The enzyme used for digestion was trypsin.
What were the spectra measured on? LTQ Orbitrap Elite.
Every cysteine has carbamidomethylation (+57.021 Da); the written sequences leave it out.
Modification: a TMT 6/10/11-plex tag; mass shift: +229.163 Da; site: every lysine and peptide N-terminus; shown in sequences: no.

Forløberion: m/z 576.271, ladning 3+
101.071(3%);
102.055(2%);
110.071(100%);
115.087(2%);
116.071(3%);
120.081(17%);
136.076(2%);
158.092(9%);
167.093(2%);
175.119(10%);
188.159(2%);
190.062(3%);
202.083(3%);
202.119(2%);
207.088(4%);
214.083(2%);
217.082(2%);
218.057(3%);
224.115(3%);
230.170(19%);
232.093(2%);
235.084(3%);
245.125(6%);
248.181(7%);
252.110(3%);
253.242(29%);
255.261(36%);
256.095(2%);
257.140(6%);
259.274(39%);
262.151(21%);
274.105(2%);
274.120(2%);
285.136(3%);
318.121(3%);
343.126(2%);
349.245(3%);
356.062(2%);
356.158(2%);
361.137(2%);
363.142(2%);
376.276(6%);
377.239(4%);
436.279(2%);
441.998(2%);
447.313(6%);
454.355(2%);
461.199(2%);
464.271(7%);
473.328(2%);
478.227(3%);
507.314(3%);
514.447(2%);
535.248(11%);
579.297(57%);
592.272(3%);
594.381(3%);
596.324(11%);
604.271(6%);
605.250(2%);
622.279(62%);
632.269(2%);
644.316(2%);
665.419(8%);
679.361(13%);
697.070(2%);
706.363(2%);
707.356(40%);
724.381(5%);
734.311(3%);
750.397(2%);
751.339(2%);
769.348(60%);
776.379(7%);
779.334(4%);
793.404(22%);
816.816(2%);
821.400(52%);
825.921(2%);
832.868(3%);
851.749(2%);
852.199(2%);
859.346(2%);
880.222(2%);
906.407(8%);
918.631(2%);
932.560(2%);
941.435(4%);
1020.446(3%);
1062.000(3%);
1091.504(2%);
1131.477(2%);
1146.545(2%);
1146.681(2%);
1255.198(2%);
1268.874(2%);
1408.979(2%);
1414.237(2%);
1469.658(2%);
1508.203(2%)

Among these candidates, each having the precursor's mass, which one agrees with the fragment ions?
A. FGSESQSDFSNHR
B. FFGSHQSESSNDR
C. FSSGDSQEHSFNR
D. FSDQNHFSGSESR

Chosen: D (FSDQNHFSGSESR). b and y ions with a match: 2 for A, 2 for B, 4 for C and 14 for D.

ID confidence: near certain
Peak identities:
175.12: y1 +R
262.15: y2 +S
478.23: y4 +SE
535.25: y5 +G
622.28: y6 +S
769.35: y7 +F
906.41: y8 +H
1020.45: y9 +N
632.27: y11++ +DQ
377.24: b1 +F
464.27: b2 +S
579.30: b3 +D
707.36: b4 +Q
821.40: b5 +N
158.09: y1-NH3
245.13: y2-NH3
461.20: y4-NH3
604.27: y6-H2O
605.25: y6-NH3
751.34: y7-H2O
1131.48: y10-NH3
941.44: b6-NH3
349.25: a1
436.28: a2
679.36: a4
793.40: a5
214.08: internal SGS-H2O
217.08: internal SE
224.12: internal NH-CO
232.09: internal SGS
252.11: internal NH
256.10: internal GSE-H2O
257.14: internal HF-CO
274.11: internal GSE
285.14: internal HF
361.14: internal SGSE
101.07: imm. Q
102.06: imm. E
110.07: imm. H
120.08: imm. F
230.17: cleaved tag